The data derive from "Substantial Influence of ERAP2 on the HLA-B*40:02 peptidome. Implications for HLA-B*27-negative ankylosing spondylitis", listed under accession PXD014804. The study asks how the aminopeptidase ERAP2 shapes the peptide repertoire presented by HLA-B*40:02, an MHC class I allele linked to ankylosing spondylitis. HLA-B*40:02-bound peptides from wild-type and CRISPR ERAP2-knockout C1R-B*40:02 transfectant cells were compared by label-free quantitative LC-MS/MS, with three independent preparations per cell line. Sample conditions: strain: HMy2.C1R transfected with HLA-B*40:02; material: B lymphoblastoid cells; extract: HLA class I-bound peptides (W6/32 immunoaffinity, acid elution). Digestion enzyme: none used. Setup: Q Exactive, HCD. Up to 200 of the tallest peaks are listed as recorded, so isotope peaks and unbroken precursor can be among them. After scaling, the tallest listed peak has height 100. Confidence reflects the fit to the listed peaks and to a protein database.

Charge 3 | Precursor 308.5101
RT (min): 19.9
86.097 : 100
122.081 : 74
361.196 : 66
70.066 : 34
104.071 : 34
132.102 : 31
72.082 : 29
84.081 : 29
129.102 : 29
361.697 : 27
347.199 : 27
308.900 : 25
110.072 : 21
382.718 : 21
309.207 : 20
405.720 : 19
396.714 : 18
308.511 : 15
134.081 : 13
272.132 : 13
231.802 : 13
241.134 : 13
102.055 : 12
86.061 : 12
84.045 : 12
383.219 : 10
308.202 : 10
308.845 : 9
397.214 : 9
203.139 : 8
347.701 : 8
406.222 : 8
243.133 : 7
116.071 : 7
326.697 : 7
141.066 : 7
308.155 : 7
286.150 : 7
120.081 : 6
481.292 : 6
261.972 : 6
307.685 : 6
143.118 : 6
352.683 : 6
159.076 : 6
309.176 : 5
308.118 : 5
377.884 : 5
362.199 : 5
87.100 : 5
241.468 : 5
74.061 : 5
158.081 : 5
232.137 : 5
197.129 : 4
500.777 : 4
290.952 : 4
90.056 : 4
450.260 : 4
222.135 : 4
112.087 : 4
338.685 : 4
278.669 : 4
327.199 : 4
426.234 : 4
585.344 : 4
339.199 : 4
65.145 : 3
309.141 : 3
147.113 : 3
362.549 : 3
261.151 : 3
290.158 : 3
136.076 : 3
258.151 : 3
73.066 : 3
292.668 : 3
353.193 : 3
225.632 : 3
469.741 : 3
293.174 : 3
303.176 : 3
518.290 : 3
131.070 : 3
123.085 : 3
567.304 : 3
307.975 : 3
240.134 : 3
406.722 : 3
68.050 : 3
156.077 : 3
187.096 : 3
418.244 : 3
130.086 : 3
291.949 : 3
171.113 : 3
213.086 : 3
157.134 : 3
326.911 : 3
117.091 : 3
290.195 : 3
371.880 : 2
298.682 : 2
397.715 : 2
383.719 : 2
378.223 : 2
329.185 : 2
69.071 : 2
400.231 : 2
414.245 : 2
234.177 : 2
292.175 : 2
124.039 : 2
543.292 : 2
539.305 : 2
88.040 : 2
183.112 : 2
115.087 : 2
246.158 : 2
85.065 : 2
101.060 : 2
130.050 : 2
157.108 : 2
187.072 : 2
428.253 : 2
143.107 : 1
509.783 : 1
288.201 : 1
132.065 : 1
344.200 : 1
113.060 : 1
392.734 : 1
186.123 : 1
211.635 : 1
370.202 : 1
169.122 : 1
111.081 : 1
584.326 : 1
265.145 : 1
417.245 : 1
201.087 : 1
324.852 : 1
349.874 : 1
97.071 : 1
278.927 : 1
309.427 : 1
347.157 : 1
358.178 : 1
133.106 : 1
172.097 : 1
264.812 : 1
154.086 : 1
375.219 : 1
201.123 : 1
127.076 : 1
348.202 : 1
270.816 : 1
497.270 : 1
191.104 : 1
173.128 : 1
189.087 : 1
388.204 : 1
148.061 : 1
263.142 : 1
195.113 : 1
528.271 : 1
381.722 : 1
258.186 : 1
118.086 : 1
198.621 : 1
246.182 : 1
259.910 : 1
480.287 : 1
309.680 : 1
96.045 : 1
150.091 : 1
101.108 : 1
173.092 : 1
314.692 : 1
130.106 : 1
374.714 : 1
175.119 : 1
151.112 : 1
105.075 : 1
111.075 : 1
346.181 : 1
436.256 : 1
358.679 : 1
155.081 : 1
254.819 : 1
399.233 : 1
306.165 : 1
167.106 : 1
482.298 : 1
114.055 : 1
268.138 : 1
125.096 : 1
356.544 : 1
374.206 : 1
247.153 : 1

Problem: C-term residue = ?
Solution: That is leucine or isoleucine (L/I).

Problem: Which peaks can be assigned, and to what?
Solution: 132.10 y_1 +L | 203.14 y_2 +A | 326.70 y_6^2+ | 272.13 b_2 +RD | 243.13 b_4^2+ +GR | 584.33 b_5 +V | 292.67 b_5^2+ | 361.20 b_6^2+ +H | 396.71 b_7^2+ +A | 156.08 b_3-H2O^2+ | 567.30 b_5-NH3 | 352.68 b_6-NH3^2+ | 388.20 b_7-NH3^2+ | 308.51 parent^3+ | 450.26 int. GRVH | 72.08 Imm-V | 86.10 Imm-L/I | 88.04 Imm-D | 110.07 Imm-H | 112.09 Imm-R-NH3 | 87.10 Imm-L/I isotope | 111.08 Imm-H isotope | 133.11 y_1 isotope | 308.85 parent^3+ isotope | 327.20 y_6^2+ isotope | 361.70 b_6^2+ isotope | 362.20 b_6^2+ 2nd isotope | 397.21 b_7^2+ isotope | 397.72 b_7^2+ 2nd isotope

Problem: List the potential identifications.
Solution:
1) RDGRVHAL (prob. 0.95)

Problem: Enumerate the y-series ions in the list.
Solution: y1, y2 and y6.